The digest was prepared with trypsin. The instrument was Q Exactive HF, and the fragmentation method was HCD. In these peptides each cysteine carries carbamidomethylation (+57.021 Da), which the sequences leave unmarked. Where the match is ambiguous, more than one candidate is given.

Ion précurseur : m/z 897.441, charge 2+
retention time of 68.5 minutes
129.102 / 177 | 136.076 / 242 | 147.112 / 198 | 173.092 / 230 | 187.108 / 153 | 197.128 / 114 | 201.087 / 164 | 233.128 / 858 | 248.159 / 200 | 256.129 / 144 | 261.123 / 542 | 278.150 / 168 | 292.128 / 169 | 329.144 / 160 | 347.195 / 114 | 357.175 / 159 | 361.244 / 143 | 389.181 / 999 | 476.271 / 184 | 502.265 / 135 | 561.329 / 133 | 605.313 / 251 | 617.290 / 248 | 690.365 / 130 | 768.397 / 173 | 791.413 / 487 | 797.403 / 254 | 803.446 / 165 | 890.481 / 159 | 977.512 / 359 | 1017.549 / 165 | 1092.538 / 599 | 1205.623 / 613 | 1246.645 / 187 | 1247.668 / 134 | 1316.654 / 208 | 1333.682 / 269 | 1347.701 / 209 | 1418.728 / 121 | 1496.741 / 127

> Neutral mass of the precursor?
Neutral mass: 1792.867 Da; formula: (m/z − 1.00728) × 2.

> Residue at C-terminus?
Lysine, symbol K.

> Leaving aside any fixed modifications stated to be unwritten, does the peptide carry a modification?
Modifications to report: none.

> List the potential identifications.
AEPYQLDSVSVEDLTK - near certain, 99%

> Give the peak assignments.
129.102 y1-H2O, 136.076 immonium Y, 147.112 y1, 173.092 a2, 201.087 b2, 233.128 internal PY-CO, 248.159 y2, 261.123 internal PY, 292.128 internal YQ, 357.175 internal QLD, 361.244 y3, 389.181 internal PYQ, 476.271 y4, 502.265 internal PYQL, 605.313 y5, 617.290 internal PYQLD, 791.413 y7, 797.403 y14^2, 890.481 y8, 977.512 y9, 1092.538 y10, 1205.623 y11, 1316.654 y12-NH3, 1333.682 y12, 1496.741 y13
Apparently also in the isolation window: VSSTATTQDVIETLAEK (2+), giving 187.108 b2, 347.195 y3, 690.365 y6, 803.446 y7, 1017.549 y9, 1246.645 y11, 1347.701 y12, 1418.728 y13